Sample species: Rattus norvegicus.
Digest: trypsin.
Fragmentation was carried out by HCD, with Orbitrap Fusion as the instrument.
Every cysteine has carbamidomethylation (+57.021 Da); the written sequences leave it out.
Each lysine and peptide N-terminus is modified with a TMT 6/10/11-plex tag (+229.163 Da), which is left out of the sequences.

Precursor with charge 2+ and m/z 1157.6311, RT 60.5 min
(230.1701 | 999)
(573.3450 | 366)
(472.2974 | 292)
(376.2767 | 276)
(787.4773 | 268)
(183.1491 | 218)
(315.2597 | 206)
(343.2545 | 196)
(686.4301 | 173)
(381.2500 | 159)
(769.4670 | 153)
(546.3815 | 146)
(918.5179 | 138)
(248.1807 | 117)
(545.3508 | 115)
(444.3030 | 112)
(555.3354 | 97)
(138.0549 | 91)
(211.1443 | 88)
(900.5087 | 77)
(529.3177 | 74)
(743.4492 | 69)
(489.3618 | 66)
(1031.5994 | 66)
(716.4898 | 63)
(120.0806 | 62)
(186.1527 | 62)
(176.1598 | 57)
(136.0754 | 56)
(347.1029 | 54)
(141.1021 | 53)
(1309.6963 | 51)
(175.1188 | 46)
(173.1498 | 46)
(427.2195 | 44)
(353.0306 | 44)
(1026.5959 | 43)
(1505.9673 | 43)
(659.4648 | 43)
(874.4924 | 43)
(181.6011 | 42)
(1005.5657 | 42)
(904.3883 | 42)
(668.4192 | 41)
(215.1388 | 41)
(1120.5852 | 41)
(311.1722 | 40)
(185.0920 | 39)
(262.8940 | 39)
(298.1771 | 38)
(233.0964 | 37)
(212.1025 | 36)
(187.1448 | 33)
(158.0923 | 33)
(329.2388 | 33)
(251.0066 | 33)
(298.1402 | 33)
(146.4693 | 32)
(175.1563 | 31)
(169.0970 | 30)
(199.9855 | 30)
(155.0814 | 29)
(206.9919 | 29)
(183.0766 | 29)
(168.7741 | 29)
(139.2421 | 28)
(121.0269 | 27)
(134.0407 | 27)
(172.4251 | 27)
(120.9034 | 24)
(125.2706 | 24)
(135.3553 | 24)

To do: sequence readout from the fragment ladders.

The precursor has m/z 1157.6311 and charge 2+, which gives a neutral mass of 2313.248 Da.

y-ion series, C-terminus onward, starting at 19.018 (water plus a proton):
y1 376.2767: +357.2589 = K(+229.16)
y2 489.3618: +113.0851 = L/I
y3 546.3815: +57.0197 = G
y4 659.4648: +113.0833 = L/I
y5 716.4898: +57.0250 = G
y7 1005.5657: +289.0759 = a mass that would fit C(+57.02) + E
y8 1120.5852: +115.0195 = D
From: last y ion; to: whole peptide (MH+); difference: 1193.67 = a stretch that the mass alone does not identify

b series (read from the N-terminus; start 1.007, a proton):
b1 343.2545: +342.2472 = L/I with the terminal +229.16
b2 472.2974: +129.0429 = E
b3 573.3450: +101.0476 = T
b4 686.4301: +113.0851 = L/I
b5 787.4773: +101.0472 = T
b6 918.5179: +131.0406 = M
b7 1031.5994: +113.0815 = L/I
b9 1309.6963: +278.0969 = a mass that would fit D + Y, or F + M

From b 1031.5994, y 1120.5852 and the neutral mass: 163.08 = Y

What the steps support is LETLTMLYD[289.0759 Da]GLGLK; they leave the rest open. L is written for L/I.

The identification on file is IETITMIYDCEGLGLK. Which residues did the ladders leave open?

Gap 289.0759 -> C[Carbamidomethyl]E (289.073)
Calculated mass 2313.237 Da; observed 2313.248 Da.

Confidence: 99%
Fragment assignments:
136.08	imm Y
187.14	int(TI-CO)
215.14	int(TI)
230.17	tag ion
233.10	int(TM)
315.26	a1+
343.25	b1+
347.10	int(CEG)
376.28	y1+
444.30	a2+
472.30	b2+
489.36	y2+
545.35	a3+
546.38	y3+
555.34	b3-H2O+
573.35	b3+
659.46	y4+
668.42	b4-H2O+
686.43	b4+
716.49	y5+
769.47	b5-H2O+
787.48	b5+
900.51	b6-H2O+
918.52	b6+
1005.57	y7+
1031.60	b7+
1120.59	y8+
1309.70	b9+